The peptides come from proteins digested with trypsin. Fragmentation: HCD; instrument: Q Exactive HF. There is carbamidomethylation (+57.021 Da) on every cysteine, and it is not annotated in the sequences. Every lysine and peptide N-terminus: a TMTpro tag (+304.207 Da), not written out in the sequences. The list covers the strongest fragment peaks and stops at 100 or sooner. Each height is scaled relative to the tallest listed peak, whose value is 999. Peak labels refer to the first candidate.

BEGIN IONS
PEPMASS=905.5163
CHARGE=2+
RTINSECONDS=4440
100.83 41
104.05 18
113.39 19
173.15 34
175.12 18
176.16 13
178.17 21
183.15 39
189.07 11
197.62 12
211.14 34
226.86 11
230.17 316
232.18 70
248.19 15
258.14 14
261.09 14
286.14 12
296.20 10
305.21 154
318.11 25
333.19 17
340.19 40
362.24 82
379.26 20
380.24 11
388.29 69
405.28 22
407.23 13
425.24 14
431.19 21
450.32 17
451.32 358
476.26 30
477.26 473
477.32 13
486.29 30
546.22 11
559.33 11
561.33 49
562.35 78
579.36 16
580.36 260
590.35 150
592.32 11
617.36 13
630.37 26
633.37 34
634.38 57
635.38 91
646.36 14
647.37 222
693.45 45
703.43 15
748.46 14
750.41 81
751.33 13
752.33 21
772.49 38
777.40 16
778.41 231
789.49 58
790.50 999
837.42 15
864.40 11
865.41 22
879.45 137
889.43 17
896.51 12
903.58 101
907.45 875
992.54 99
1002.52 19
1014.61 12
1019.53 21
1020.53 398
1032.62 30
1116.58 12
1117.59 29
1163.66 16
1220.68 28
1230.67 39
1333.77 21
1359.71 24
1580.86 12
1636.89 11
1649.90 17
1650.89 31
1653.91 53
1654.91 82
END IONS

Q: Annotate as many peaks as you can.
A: 451.32: y1 +K, 580.36: y2 +E, 693.45: y3 +I, 790.50: y4 +P, 903.58: y5 +I, 1032.62: y6 +E, 1163.66: y7 +M, 1220.68: y8 +G, 1333.77: y9 +L, 362.24: b1 +G, 477.26: b2 +D, 590.35: b3 +L, 647.37: b4 +G, 778.41: b5 +M, 907.45: b6 +E, 1020.53: b7 +I, 1117.59: b8 +P, 1230.67: b9 +I, 1359.71: b10 +E, 772.49: y4-18, 1014.61: y6-18, 889.43: b6-18, 1002.52: b7-18, 562.35: a3, 750.41: a5, 879.45: a6, 992.54: a7, 896.51: p-18^2, 183.15: IP-28 internal, 189.07: GM internal, 211.14: IP internal, 261.09: ME internal, 286.14: DLG internal, 318.11: GME internal, 340.19: EIP internal, 431.19: LGME internal, 104.05: Imm-M, 305.21: whole tag

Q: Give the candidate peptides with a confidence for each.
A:
- GDLGMEIPIEK (99%)

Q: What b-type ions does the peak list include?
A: b1, b2, b3, b4, b5, b6, b7, b8, b9 and b10.

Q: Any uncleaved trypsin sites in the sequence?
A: None were missed.

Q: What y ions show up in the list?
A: y1, y2, y3, y4, y5, y6, y7, y8 and y9.